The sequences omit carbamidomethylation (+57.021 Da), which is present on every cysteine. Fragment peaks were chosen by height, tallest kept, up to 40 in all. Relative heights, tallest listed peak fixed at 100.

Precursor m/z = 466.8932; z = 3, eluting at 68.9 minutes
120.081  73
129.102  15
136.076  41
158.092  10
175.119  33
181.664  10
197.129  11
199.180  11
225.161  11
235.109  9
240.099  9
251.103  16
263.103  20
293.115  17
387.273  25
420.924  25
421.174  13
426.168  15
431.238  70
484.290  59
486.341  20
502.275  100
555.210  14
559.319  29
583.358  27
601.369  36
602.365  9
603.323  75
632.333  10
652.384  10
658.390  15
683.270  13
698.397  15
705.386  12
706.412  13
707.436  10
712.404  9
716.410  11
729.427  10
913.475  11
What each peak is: y5 (502.275), y6 (603.323), immonium F (120.081), y4 (431.238), immonium Y (136.076), y1 (175.119), b2 (263.103), internal-YE (293.115), b3 (426.168), y7-H2O (698.397), b4 (555.210), internal-YEQ (421.174), b5 (683.270), y7 (716.410), y1-NH3 (158.092), a2 (235.109)
Best candidate: FDYEQLTAGQAR 0.99
Modifications: none
Chemical formula: C61H91N17O21
Share of listed intensity explained: 56%
Source protein: Long-chain-fatty-acid--AMP ligase FadD26 (fadD26, P9WQ43)
Observed mass: 1397.658 Da
Order taken from the database: F1-D2, G9-A11

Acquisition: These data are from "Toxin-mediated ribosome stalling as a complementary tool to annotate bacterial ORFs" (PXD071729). The origin of the sample is Mycobacterium tuberculosis H37Rv. The digest was prepared with trypsin. The peptides were measured on Orbitrap Eclipse.